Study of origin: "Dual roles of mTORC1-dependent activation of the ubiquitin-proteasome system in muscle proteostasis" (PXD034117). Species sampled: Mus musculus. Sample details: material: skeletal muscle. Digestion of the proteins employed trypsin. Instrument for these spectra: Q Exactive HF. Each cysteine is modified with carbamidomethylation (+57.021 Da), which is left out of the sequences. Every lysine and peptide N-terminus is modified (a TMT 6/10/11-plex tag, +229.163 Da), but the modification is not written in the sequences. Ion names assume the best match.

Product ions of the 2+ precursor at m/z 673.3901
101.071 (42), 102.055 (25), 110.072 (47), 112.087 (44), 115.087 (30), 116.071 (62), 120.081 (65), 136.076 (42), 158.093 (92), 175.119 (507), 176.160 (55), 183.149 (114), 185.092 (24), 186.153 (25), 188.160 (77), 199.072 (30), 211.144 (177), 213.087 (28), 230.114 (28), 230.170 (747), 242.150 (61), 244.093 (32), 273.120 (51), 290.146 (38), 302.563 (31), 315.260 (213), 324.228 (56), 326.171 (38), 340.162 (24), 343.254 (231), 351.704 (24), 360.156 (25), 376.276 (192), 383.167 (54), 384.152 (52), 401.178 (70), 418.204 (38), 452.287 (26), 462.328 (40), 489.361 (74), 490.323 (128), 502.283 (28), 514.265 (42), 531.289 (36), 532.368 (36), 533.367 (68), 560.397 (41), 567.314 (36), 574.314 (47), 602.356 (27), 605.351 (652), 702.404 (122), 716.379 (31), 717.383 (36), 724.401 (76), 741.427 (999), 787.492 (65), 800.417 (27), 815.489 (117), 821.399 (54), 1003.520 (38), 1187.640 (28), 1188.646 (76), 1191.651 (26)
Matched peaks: 175.119 y1 +R, 290.146 y2 +D, 418.204 y3 +Q, 531.289 y4 +I, 741.427 y6 +PI, 1003.520 y8 +FD, 343.254 b1 +L, 490.323 b2 +F, 605.351 b3 +D, 702.404 b4 +P, 815.489 b5 +I, 158.093 y1-NH3, 273.120 y2-NH3, 401.178 y3-NH3, 514.265 y4-NH3, 724.401 y6-NH3, 315.260 a1, 462.328 a2, 787.492 a5, 183.149 internal PI-CO, 185.092 internal DP-CO, 211.144 internal PI, 213.087 internal DP, 242.150 internal IQ, 244.093 internal QD, 324.228 internal PII, 326.171 internal DPI, 360.156 internal FDP, 452.287 internal PIIQ, 567.314 internal PIIQD, 101.071 Imm-Q, 112.087 Imm-R-NH3, 120.081 Imm-F, 230.170 whole tag
Call: LFDPIIQDR (99%)
PTMs: only the fixed ones; Precursor mass error: +3.9 ppm; Intensity explained: 78%; From protein: Creatine kinase M-type (Ckm, P07310); Residues: 88-96; Protein's organism: Mus musculus; Order not fixed by the main ion series: none